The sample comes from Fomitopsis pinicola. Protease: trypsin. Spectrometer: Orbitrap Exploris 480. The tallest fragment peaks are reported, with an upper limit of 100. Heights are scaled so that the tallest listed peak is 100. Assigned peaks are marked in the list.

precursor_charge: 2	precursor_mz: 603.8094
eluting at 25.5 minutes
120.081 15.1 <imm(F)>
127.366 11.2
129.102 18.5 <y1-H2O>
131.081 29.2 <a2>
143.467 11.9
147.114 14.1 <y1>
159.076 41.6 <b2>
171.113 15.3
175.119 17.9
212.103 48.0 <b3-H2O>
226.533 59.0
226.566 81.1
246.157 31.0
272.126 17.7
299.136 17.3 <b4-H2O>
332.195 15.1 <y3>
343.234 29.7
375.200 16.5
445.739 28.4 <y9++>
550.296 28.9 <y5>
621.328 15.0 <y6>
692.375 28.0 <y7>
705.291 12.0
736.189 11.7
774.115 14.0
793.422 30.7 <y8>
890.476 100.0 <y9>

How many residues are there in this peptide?
13 residues in total.

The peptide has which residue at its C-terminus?
K, that is, lysine.

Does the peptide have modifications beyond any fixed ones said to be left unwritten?
No, none to report.

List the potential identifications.
ASASPTAAFAGQK (99%)

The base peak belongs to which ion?
The peak at m/z 890.476 is the ion y9, which here means the last 9 residues (PTAAFAGQK), charge 1+.

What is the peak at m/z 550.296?
The peak at m/z 550.296 belongs to y5, i.e. the last 5 residues (FAGQK), charge 1+.

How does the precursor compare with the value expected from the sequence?
m/z calculated: 603.8093. Resulting error: +0.2 ppm.

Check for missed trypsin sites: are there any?
No, none.